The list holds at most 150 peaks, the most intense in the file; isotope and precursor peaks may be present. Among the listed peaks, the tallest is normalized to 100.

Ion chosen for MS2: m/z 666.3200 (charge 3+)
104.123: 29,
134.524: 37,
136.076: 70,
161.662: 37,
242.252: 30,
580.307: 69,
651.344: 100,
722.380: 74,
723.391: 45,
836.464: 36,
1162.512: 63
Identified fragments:
immonium Y: 136.076
y4+: 580.307
y5+: 651.344
y6+: 722.380
Peptide call: KGYPGYMYSDLAALYER
ID confidence: tentative

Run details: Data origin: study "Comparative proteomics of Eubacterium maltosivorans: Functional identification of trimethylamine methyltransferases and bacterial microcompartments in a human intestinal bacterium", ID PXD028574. Source species: Eubacterium maltosivorans. Experimental condition: material: cells; medium: basal medium with 2.5 g/L peptone and 2.5 g/L yeast extract; treatment: betaine; dose: 20 mM; time: late exponential phase. The proteins had been digested by trypsin. Fragmentation was carried out by HCD, with Orbitrap Exploris 480 as the instrument.